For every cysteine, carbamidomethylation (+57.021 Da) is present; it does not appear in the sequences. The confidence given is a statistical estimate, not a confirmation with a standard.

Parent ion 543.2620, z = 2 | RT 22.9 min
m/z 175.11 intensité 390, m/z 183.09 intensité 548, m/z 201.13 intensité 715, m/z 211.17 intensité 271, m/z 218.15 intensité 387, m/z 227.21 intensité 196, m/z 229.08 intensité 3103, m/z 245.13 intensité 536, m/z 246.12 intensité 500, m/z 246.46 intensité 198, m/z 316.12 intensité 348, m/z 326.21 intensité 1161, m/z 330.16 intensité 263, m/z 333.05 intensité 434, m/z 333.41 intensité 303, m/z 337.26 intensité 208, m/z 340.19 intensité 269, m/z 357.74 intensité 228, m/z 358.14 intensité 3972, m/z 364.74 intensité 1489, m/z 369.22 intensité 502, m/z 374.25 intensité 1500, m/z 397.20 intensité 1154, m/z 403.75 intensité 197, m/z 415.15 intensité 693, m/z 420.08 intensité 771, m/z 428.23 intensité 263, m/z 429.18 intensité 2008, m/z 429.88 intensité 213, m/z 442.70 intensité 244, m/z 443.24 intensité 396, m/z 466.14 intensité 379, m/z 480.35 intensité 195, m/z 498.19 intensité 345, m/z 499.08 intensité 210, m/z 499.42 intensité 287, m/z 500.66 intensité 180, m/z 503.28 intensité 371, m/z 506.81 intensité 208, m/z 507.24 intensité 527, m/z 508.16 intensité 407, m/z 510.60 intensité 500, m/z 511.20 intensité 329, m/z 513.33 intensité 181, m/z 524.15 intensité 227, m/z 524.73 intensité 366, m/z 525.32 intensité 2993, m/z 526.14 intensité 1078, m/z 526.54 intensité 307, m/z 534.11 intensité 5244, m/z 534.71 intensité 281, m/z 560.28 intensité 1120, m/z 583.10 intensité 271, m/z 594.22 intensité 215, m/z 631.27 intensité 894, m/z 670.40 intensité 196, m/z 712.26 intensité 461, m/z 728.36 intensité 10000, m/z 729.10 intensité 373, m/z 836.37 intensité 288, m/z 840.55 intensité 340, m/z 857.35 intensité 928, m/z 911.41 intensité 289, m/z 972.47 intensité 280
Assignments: y(7) = 728.36, prec-H2O^2+ = 534.11, b(3) = 358.14, b(2) = 229.08, y(8)^2+ = 429.18, y(3) = 374.25, y(7)^2+ = 364.74, y(5) = 560.28, y(8) = 857.35, y(6) = 631.27, a(2) = 201.13, y(2) = 246.12, b(7) = 712.26, y(1) = 175.11, y(4) = 503.28, y(6)^2+ = 316.12, a(5) = 498.19, b(9) = 911.41, y(9) = 972.47, b(2)-H2O = 211.17, b(3)-H2O = 340.19, a(3) = 330.16
Proposed sequence: LDEPAGEQAR [almost certain, 99%]
Precursor error: -5.0 ppm | Protein: Protein kinase A anchor protein nuclear localisation signal domain-containing protein (AB1Y20_009880, A0AB34K5N5) | Order not shown by the fragments: none

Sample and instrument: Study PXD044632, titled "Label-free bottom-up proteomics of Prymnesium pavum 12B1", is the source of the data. This one is from Prymnesium parvum. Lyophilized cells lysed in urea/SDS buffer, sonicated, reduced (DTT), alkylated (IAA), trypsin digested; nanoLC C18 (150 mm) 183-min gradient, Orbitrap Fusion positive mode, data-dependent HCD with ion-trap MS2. Experimental condition: strain: 12B1; material: lyophilized cell pellet; extract: tryptic peptides (urea/SDS lysate). Proteolysis: trypsin. Instrument: Orbitrap Fusion (fragmentation by CID). The fragment scans are low resolution (about ±0.5 m/z).